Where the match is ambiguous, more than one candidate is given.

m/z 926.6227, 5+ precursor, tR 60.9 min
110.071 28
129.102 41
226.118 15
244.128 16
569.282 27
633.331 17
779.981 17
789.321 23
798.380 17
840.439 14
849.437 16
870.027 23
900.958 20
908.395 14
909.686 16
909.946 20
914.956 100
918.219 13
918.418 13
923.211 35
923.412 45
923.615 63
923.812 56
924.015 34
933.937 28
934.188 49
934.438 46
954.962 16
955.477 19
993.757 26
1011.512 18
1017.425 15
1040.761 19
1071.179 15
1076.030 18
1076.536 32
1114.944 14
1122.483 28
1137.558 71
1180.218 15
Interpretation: FNEDRDFQGNHFDQYEEGHLEIEQASLDKPIESDNIGHR (confidence 0.60)
Annotation:
m/z 798.38: y7
m/z 1137.56: y10
m/z 569.28: y10++
m/z 633.33: y11++
m/z 954.96: y17++
m/z 1011.51: y18++
m/z 1076.03: y19++
m/z 1114.94: b18++
m/z 789.32: b19+++
m/z 870.03: b21+++
m/z 923.21: parent-NH3^5
m/z 110.07: imm(H)
m/z 923.41: parent-NH3^5 isotope
m/z 923.62: parent-NH3^5 2nd isotope
m/z 923.81: parent-NH3^5 3rd isotope
m/z 1076.54: y19++ isotope

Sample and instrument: The sample is from Homo sapiens. The sample: extract: whole proteome; method: triplex SILAC (light/medium/heavy), basic reversed-phase fractionation, Q Exactive; silac mix: light lenalidomide 1 uM, medium lenalidomide 10 uM, heavy DMSO; fraction: 18. Enzyme used for proteolysis: trypsin. Fragmented by HCD.